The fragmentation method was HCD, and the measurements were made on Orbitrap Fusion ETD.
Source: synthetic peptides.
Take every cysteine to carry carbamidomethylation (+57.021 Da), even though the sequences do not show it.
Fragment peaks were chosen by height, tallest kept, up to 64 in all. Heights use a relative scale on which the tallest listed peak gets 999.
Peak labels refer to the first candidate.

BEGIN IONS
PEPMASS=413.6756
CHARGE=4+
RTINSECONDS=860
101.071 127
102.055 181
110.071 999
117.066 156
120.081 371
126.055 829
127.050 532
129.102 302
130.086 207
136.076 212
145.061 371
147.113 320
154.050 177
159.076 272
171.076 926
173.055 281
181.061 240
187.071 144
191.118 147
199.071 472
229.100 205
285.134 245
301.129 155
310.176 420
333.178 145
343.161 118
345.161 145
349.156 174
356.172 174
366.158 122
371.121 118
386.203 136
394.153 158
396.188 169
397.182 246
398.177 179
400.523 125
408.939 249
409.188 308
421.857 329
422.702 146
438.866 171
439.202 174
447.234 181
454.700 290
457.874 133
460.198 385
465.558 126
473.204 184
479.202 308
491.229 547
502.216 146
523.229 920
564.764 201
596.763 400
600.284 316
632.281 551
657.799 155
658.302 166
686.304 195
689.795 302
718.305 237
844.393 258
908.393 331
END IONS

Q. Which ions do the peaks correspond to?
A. 147.113 -> y1+; 310.176 -> y2+; 447.234 -> y3+; 908.393 -> y7+; 454.700 -> y7++; 523.229 -> y8++; 349.156 -> y8+++; 596.763 -> y9++; 398.177 -> y9+++; 632.281 -> y10++; 421.857 -> y10+++; 689.795 -> y11++; 460.198 -> y11+++; 718.305 -> y12++; 479.202 -> y12+++; 129.102 -> y1-H2O+; 130.086 -> y1-NH3+; 844.393 -> y7-CH4SO+; 422.702 -> y7-CH4SO++; 491.229 -> y8-CH4SO++; 564.764 -> y9-CH4SO++; 600.284 -> y10-CH4SO++; 657.799 -> y11-CH4SO++; 686.304 -> y12-CH4SO++; 199.071 -> b2-H2O+; 371.121 -> b4-H2O+; 102.055 -> a1+; 117.066 -> internal SG-CO; 127.050 -> internal SG-H2O; 145.061 -> internal SG; 159.076 -> internal DA-CO; 173.055 -> internal GD; 187.071 -> internal DA; 285.134 -> internal FH; 301.129 -> internal HY; 356.172 -> internal AFH; 101.071 -> immonium Q; 110.071 -> immonium H; 120.081 -> immonium F; 136.076 -> immonium Y; 658.302 -> y11-CH4SO++ isotope

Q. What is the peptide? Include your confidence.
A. ESGDAFHGEQM(+15.99)HYK (99%)

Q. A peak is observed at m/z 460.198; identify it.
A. The ion y11+++ accounts for m/z 460.198: the last 11 residues (DAFHGEQMHYK), charge 3+.

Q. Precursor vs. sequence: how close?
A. That is an error of 0.0 ppm, since the calculated m/z is 413.6756.